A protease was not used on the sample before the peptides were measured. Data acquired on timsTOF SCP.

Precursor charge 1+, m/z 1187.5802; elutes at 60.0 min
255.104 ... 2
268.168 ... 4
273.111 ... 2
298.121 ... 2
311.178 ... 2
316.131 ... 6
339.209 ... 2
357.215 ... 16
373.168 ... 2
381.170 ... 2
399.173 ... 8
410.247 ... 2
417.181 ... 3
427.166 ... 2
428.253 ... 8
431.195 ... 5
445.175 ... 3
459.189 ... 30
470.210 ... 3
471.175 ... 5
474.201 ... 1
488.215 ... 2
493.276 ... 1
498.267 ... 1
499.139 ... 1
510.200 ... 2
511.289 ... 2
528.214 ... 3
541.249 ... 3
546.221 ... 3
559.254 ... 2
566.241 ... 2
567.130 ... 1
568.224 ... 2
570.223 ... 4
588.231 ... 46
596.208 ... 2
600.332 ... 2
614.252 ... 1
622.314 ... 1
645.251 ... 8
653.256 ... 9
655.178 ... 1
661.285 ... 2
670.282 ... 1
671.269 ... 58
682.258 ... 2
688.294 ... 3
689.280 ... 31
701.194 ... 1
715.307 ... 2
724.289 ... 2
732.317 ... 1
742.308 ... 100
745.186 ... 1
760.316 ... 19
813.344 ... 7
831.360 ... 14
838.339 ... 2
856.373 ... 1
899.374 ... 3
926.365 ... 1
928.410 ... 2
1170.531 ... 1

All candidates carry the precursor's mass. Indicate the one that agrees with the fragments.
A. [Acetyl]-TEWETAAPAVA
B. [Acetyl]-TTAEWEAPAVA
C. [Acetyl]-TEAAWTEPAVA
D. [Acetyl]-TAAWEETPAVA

[Acetyl]-TEWETAAPAVA, labeled A. Matched b and y ions stand at 10 for A, 5 for B, 4 for C and 3 for D.

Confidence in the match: 99%
Annotation:
y4 357.215
y5 428.253
y7 600.332
b2 273.111
b3 459.189
b4 588.231
b5 689.280
b6 760.316
b7 831.360
b8 928.410
y4-H2O 339.209
b5-H2O 671.269
b6-H2O 742.308
b7-H2O 813.344
a3 431.195
a5 661.285
a6 732.317
precursor-NH3 1170.531
internal PAV 268.168
internal EW-H2O 298.121
internal AAPA 311.178
internal EW 316.131
internal ETAA 373.168
internal WET-H2O 399.173
internal WET 417.181
internal EWE-H2O 427.166
internal EWE 445.175
internal WETA 488.215
internal EWET 546.221